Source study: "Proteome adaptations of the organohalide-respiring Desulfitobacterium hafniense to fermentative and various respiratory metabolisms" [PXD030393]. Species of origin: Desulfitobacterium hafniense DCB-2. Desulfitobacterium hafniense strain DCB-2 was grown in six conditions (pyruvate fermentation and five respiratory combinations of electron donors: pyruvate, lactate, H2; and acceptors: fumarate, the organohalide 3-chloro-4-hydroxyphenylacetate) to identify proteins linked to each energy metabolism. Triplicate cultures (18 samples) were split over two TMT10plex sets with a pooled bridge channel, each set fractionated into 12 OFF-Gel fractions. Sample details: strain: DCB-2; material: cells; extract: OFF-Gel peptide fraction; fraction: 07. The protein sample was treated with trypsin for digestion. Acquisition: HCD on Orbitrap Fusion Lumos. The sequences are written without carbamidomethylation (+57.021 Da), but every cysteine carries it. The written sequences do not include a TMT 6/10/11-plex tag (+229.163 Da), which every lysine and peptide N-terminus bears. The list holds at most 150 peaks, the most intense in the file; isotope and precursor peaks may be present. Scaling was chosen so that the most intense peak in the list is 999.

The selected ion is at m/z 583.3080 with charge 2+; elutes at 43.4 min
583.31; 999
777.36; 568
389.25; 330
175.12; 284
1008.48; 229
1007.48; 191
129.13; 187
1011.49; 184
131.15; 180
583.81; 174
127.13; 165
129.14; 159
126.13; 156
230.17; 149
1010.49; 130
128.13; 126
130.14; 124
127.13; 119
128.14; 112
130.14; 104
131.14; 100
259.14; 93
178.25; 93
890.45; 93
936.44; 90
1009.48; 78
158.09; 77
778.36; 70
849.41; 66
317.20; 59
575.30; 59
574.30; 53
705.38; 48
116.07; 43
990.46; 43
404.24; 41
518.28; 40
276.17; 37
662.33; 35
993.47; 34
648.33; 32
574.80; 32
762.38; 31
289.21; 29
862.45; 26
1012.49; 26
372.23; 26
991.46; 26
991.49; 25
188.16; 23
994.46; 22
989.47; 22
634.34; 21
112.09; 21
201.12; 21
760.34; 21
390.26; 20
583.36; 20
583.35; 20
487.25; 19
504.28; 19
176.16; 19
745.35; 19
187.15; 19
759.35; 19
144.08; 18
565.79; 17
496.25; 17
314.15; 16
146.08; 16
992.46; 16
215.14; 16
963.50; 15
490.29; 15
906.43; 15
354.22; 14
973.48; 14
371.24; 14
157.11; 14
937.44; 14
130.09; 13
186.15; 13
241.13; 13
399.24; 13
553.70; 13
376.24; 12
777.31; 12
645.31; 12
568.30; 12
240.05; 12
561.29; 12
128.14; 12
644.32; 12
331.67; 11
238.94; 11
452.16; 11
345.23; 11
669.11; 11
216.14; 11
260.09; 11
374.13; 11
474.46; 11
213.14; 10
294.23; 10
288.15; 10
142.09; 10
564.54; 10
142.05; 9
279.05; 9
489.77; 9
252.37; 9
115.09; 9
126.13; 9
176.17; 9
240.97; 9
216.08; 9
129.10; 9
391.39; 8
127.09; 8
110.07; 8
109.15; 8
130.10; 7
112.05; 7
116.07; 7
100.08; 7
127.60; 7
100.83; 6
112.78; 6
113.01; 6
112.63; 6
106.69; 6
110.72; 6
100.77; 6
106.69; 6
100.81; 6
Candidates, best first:
* SSNGSDLTR (prob. 0.99)
PTMs: only the fixed ones | Chemical formula: C43[13C]4H81N14[15N]O19 | Error: +6.6 ppm | Share of listed intensity explained: 73% | Cleavages seen: 8 of 8 | Protein: Radical SAM domain protein (Dhaf_4172, B8FTT8) | Protein positions: 225-233 | Order taken from the database: none
Matched peaks: p^2 (583.31), b6 (777.36), y3 (389.25), y1 (175.12), reporter (129.13), reporter (131.15), p^2+i (583.81), reporter (127.13), reporter (129.14), reporter (126.13), tag ion (230.17), reporter (128.13), reporter (130.14), reporter (127.13), reporter (128.14), reporter (130.14), reporter (131.14), y2-NH3 (259.14), b7 (890.45), y1-NH3 (158.09), b6+i (778.36), y8 (849.41), b1 (317.20), b4 (575.30), p-H2O^2 (574.30), b2 (404.24), b3 (518.28), y2 (276.17), b5 (662.33), y6 (648.33), p-NH3^2 (574.80), y7 (762.38), a1 (289.21), a7 (862.45), y3-NH3 (372.23), b8 (991.49), a5 (634.34), imm. R-NH3 (112.09), b6-NH3 (760.34), y3+i (390.26), y4-NH3 (487.25), y4 (504.28), y7-NH3 (745.35), LT-CO internal (187.15), b6-H2O (759.35), LT internal (215.14), a8 (963.50), a3 (490.29), b8-H2O (973.48), y3-H2O (371.24), y1-H2O (157.11), a2 (376.24), b5-NH3 (645.31), reporter (128.14), b5-H2O (644.32), GSD internal (260.09), NGSD internal (374.13), reporter (126.13)